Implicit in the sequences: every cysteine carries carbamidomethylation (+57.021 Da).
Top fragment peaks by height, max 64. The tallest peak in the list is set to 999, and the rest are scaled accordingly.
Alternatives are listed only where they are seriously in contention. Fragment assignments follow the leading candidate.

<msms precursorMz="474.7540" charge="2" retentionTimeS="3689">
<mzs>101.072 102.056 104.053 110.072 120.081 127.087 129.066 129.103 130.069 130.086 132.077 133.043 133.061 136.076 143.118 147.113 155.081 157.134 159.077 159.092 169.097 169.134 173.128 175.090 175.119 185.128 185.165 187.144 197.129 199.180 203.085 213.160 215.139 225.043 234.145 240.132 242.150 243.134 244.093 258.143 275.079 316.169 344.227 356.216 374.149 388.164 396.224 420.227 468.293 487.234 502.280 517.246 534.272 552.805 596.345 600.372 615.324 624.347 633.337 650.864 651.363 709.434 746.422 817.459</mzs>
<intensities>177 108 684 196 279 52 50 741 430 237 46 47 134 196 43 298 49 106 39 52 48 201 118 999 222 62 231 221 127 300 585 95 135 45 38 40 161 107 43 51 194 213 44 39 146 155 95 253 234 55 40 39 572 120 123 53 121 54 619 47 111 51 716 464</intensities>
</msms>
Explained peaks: 147.113 y1 +K | 420.227 y3 +CL | 534.272 y4 +N | 633.337 y5 +V | 746.422 y6 +L | 817.459 y7 +A | 203.085 b2 +MA | 316.169 b3 +L | 129.103 y1-H2O | 130.086 y1-NH3 | 517.246 y4-NH3 | 175.090 a2 | 157.134 internal AL-CO | 185.128 internal AL | 185.165 internal LV-CO | 213.160 internal LV | 275.079 internal NC | 374.149 internal VNC | 388.164 internal NCL | 487.234 internal LVNC | 104.053 imm M | 133.043 imm C(cam)
Putative peptide: MALVNCLK (prob. 99%)
Calculated monoisotopic mass: 947.4932 Da
Share of listed intensity explained: 61%
Backbone bonds with an ion: 6 of 7
Protein: Serine-protein kinase ATM (ATM, Q13315)
Protein positions: 1040-1047
Organism: Homo sapiens
Neutral mass: 947.493 Da

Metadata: Sample from Homo sapiens. Sample details: material: peripheral blood mononuclear cells; treatment: inflammatory stimulation plus dexamethasone; extract: nuclear proteins; method: Q Exactive LC-MS/MS. Protein digestion was performed with trypsin. Fragmentation used: HCD.